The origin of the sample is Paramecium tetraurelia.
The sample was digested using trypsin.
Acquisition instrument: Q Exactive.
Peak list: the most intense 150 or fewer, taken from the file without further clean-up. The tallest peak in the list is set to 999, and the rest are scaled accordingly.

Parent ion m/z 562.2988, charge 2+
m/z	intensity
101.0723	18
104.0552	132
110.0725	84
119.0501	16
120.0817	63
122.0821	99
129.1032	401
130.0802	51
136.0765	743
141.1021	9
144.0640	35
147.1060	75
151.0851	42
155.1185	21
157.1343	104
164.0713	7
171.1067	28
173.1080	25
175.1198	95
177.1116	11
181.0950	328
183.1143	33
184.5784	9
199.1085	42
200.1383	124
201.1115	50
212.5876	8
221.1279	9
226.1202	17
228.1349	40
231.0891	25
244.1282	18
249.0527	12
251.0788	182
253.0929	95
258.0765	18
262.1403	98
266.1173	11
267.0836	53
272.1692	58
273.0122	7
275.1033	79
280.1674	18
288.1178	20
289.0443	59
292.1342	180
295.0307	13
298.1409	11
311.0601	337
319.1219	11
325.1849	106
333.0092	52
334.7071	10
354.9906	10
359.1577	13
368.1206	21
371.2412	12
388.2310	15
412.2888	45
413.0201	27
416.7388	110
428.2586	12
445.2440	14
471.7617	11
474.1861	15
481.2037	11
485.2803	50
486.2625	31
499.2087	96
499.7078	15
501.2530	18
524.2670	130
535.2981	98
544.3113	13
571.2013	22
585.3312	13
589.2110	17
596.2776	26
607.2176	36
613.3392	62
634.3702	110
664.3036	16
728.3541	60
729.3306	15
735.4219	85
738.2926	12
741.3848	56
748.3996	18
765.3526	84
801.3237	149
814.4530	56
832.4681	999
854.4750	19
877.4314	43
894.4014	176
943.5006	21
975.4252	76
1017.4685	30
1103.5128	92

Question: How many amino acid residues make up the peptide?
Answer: Residue count: 9.

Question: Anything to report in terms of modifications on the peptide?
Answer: No, there is none to report.

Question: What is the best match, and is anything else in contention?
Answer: YQPTVFVNR, 99%

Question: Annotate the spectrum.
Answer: {"101.0723": "imm Q", "120.0817": "imm F", "136.0765": "imm Y", "175.1198": "y1", "275.1033": "b2-NH3", "292.1342": "b2", "388.2310": "y3", "416.7388": "y7(2+)", "445.2440": "internal PTVF", "471.7617": "y8-H2O(2+)", "535.2981": "y4", "544.3113": "internal PTVFV", "634.3702": "y5", "735.4219": "y6", "814.4530": "y7-H2O", "832.4681": "y7", "943.5006": "y8-NH3"}

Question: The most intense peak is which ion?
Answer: Ion y7 is the peak at m/z 832.4681: the last 7 residues (PTVFVNR), charge 1+.

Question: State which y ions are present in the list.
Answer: y1, y3, y4, y5, y6 and y7.

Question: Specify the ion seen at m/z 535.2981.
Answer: The peak at m/z 535.2981 belongs to y4, i.e. the last 4 residues (FVNR), charge 1+.

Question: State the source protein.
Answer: CCT-beta (GSPATT00001971001, A0D7B2), residues 288 to 296 (shared; other genes: 1).